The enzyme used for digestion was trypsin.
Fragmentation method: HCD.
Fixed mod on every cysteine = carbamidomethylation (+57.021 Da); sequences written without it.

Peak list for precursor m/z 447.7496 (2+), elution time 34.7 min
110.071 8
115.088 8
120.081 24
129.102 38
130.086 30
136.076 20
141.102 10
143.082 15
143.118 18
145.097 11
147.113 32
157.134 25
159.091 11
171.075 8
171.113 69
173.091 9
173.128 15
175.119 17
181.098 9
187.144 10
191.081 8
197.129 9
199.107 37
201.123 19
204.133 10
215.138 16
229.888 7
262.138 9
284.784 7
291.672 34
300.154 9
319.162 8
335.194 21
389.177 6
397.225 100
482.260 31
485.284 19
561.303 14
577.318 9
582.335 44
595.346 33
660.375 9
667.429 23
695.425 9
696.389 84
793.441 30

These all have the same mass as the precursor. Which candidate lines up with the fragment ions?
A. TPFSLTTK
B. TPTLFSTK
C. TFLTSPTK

Option B. Compare the matched b and y ions: 5 for A, 9 for B and 3 for C.

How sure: 0.99
Labelled peaks:
147.113: y(1)+
335.194: y(3)+
482.260: y(4)+
595.346: y(5)+
696.389: y(6)+
793.441: y(7)+
397.225: y(7)++
199.107: b(2)+
300.154: b(3)+
129.102: y(1)-H2O+
130.086: y(1)-NH3+
181.098: b(2)-H2O+
171.113: a(2)+
187.144: internal TL-CO
197.129: internal TL-H2O
215.138: internal TL
120.081: Imm-F